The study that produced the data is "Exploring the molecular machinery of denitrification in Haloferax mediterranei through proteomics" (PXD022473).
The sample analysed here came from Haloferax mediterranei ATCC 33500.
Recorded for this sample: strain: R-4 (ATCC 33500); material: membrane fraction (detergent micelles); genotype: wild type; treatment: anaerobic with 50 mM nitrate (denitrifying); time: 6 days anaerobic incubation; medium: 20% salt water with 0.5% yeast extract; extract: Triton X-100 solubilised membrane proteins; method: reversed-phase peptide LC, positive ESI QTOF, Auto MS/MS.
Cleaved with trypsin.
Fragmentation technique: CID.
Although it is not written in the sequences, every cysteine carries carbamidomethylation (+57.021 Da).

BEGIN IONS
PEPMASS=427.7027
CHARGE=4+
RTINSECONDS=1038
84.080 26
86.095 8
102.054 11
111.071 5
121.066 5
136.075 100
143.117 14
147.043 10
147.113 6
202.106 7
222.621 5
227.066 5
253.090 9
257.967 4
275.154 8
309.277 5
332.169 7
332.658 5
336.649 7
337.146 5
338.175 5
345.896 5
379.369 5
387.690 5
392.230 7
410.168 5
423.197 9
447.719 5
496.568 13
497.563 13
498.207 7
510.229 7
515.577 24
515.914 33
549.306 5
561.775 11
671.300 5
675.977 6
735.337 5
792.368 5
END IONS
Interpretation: YGIDHSAATEDSKGEK (90%)
Modified residues: none
Theoretical neutral mass: 1706.7748 Da
Precursor error: +4.1 ppm
Protein: DUF4212 domain-containing protein (HFX_5132, I3R9Q6)
Organism: Haloferax mediterranei
Precursor neutral mass: 1706.782 Da
Residues the ladder does not order: I3-H5, A7-T9, D11-E15
Identified fragments:
imm Y 136.08
y15³⁺ 13C 515.91
imm K-NH3 84.08
y15³⁺ 515.58
y14³⁺ 496.57
imm E 102.05
y11²⁺ 561.78
p-H2O⁴⁺ 423.20
imm L/I 86.10
y6²⁺ 332.17
y1 147.11
y7-H2O²⁺ 387.69
y7 792.37
b6²⁺ 337.15
y14-H2O²⁺ 735.34